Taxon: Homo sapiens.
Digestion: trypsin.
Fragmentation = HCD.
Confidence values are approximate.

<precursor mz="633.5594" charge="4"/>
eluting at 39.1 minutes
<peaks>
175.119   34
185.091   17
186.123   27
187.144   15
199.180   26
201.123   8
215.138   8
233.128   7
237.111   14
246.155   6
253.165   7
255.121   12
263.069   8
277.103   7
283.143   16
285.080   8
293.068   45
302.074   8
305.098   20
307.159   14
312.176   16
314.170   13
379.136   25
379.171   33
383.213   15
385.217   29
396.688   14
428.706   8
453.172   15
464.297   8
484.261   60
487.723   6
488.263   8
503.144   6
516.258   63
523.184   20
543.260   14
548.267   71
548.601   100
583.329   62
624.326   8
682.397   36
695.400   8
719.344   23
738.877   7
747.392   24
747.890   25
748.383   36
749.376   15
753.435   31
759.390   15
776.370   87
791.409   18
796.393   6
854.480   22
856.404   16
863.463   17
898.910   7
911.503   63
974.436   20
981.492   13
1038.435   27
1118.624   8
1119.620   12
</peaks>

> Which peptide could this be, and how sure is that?
IRDMPYM[Oxidation]DPSGNNLGTAVVTAHR, high

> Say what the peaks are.
- 175.119: y1
- 312.176: y2
- 383.213: y3
- 484.261: y4
- 583.329: y5
- 682.397: y6
- 753.435: y7
- 854.480: y8
- 911.503: y9
- 747.392: y15 2+
- 385.217: b3
- 516.258: b4
- 307.159: b5 2+
- 776.370: b6
- 1038.435: b8
- 738.877: y15-NH3 2+
- 796.393: y16-NH3 2+
- 253.165: b2-NH3
- 974.436: b8-CH4SO
- 488.263: a4
- 748.383: a6
- 185.091: int PS
- 201.123: int VT
- 263.069: int M[Oxidation]D
- 523.184: int PYM[Oxidation]D
- 747.890: y15 2+ M+1

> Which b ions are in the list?
b3, b4, b5, b6 and b8.

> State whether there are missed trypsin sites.
1, C-terminal to R2.

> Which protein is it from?
Collagen alpha-1(VII) chain (COL7A1, Q02388), residues 1121 to 1143.

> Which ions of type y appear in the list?
y1, y2, y3, y4, y5, y6, y7, y8, y9 and y15.